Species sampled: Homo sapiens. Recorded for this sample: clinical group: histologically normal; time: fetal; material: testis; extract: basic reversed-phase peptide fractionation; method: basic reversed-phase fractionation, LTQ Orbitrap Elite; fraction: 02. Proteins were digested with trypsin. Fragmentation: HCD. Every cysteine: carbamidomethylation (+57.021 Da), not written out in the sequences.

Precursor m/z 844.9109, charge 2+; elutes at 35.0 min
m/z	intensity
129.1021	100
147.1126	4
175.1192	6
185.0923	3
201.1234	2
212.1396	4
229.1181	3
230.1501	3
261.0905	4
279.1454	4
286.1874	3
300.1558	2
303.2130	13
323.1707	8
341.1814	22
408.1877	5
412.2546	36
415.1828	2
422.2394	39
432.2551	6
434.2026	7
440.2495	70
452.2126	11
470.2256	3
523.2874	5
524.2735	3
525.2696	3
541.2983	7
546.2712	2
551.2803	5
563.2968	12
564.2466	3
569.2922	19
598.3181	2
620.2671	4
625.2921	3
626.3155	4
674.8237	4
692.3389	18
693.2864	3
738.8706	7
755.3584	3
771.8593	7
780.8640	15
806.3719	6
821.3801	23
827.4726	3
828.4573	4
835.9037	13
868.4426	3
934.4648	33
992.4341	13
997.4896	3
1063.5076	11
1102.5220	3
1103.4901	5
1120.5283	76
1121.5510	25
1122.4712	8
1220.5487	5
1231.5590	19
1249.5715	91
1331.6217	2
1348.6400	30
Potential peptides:
* [-17.0265]-QTKVEGELEEMERK (prob. 99%)
PTMs: cyclisation to pyroglutamate on the N-terminus
Elemental formula: C70H117N19O27S
Calculated monoisotopic mass: 1687.8087 Da
From protein: Myosin-10 (MYH10, P35580)
Protein positions: 868-881
Organism: Homo sapiens
Observed mass: 1687.807 Da
Annotation: y1-H2O 129.1021, y1 147.1126, a2 185.0923, int VE-CO 201.1234, int TK-H2O 212.1396, int VE 229.1181, int TK 230.1501, int EM 261.0905, y2-NH3 286.1874, int GEL 300.1558, y2 303.2130, b3-H2O 323.1707, b3 341.1814, a4 412.2546, int VEGE 415.1828, b4-H2O 422.2394, y3 432.2551, b4 440.2495, a5 541.2983, y4-NH3 546.2712, b5-H2O 551.2803, y4 563.2968, b5 569.2922, a6 598.3181, y10 2+ 625.2921, b6 626.3155, y11 2+ 674.8237, y5 692.3389, y12 2+ 738.8706, b7 755.3584, b13 2+ 771.8593, y6 821.3801, p-H2O 2+ 835.9037, b8 868.4426, y7 934.4648, b9 997.4896, y8 1063.5076, y9-H2O 1102.5220, y9 1120.5283, y10-H2O 1231.5590, y10 1249.5715, y11-NH3 1331.6217, y11 1348.6400